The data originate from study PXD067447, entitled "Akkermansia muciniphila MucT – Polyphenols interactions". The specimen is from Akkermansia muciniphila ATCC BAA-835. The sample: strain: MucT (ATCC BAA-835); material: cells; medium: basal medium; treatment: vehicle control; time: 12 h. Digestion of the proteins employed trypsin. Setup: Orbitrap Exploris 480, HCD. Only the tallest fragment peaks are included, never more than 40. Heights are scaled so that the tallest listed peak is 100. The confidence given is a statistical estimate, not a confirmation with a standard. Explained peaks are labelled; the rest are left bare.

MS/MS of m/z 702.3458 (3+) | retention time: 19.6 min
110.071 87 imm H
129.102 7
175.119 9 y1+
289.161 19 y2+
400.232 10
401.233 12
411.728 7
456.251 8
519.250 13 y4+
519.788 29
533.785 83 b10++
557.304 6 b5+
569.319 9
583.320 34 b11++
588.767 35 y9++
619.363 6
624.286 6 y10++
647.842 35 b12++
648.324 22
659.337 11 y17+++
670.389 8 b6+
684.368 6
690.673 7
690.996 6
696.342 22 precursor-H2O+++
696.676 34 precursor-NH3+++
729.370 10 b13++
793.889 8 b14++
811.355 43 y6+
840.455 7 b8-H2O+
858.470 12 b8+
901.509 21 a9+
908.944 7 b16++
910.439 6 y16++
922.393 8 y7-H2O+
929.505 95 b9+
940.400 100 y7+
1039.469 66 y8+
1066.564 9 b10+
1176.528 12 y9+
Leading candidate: ERGITISTAHVEYETENR
Match confidence: secure, 99%
PTMs: none | Calculated mass: 2104.0185 Da | Mass error: -1.4 ppm | Share of listed intensity explained: 86% | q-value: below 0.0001 | From protein: Elongation factor Tu (tuf, B2UQY9) | Location: 58-75 | Protein's organism: Akkermansia muciniphila | Residues whose order the peaks leave open: G3-T5, S7-T8, T15-E16